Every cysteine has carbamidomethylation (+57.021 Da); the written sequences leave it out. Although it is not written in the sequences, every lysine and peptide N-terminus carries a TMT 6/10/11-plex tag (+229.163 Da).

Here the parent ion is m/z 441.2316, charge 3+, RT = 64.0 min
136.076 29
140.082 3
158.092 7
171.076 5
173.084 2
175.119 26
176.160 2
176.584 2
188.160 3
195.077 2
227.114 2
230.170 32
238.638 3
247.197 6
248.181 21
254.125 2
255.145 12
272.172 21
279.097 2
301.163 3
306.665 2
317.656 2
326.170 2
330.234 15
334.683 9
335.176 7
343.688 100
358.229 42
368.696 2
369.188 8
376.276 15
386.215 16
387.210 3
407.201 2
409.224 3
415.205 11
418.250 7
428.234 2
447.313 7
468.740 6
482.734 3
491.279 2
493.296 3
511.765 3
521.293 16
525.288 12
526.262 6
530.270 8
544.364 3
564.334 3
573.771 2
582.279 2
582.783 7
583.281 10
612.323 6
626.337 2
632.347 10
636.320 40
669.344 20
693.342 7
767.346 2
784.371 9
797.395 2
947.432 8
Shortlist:
- QYDGSRNPR: 99%
PTMs: only the fixed ones
Elemental formula: C52[13C]4H89N18[15N]O18
Monoisotopic mass: 1320.6738 Da
Mass error: -0.6 ppm
Share of listed intensity explained: 74%
Backbone bonds with an ion: 7 of 8
Protein: Membrane-associated progesterone receptor component 2 (PGRMC2, O15173)
Taxon: Homo sapiens
Neutral mass: 1320.673 Da
Order taken from the database: S5-R6
Ions assigned: {"136.076": "Imm-Y", "158.092": "y1-17", "175.119": "y1", "230.170": "tag ion", "255.145": "y2-17", "272.172": "y2", "279.097": "internal-YD", "301.163": "internal-GSR", "306.665": "y5-17^2", "330.234": "a1", "334.683": "y6-18^2", "335.176": "y6-17^2", "343.688": "y6^2", "358.229": "b1", "369.188": "y3-17", "386.215": "y3", "415.205": "internal-GSRN", "468.740": "b6^2", "482.734": "y8^2", "493.296": "a2", "521.293": "b2", "525.288": "y4-17", "612.323": "y5-17", "636.320": "b3", "669.344": "y6-17", "693.342": "b4", "784.371": "y7-17", "947.432": "y8-17"}

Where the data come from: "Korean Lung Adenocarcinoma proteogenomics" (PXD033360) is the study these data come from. The biological material was derived from Homo sapiens. Sample conditions: material: lung tissue; clinical group: never-smoker lung adenocarcinoma without EGFR or ALK alteration; extract: tryptic peptides, high-pH reversed-phase fraction, global proteome; fraction: 13. Digest: trypsin. Instrument: Q Exactive; fragmentation: HCD.